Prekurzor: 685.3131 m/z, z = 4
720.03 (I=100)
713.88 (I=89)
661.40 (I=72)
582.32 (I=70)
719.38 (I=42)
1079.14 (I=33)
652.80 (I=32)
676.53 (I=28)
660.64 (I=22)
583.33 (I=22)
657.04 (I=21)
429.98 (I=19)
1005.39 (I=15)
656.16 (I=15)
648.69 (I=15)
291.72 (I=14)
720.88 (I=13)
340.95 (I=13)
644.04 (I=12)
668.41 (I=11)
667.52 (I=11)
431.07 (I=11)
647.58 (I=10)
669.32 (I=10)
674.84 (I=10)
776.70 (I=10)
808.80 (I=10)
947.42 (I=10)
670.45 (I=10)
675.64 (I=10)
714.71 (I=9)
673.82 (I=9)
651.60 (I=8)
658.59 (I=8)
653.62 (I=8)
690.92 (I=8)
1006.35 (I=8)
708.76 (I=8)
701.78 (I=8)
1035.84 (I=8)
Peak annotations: {"y14-H3PO4 2+": 647.58, "y6": 667.52, "y21 3+": 720.03, "y8": 947.42, "b11": 1005.39, "b11 isotope": 1006.35, "b23-H3PO4 2+": 1035.84, "y21 2+": 1079.14}
Leading candidate: GAPGLGQGAES(+79.97)SVRGGDTGGLS(+79.97)PRAAPR
Estimated confidence: very low
Next best: GAPGLGQGAESS(+79.97)VRGGDTGGLS(+79.97)PRAAPR - very low; GAPGLGQGAES(+79.97)S(+79.97)VRGGDTGGLSPRAAPR - very low
Localization is not certain.
Neutral mass: 2737.223 Da

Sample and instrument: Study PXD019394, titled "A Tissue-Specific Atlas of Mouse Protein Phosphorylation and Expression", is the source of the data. The material is from Mus musculus. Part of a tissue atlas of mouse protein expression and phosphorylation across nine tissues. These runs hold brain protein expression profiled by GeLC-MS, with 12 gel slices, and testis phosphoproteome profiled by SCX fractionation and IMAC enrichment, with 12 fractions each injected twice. Conditions of this sample: run type: fraction series; material: testis; extract: phosphopeptides, SCX-IMAC enrichment; fraction: 6. Protein digestion was performed with trypsin. Fragmentation was carried out by CID, with LTQ Orbitrap as the instrument. Fragment masses are of low resolution, good to about 0.5 m/z.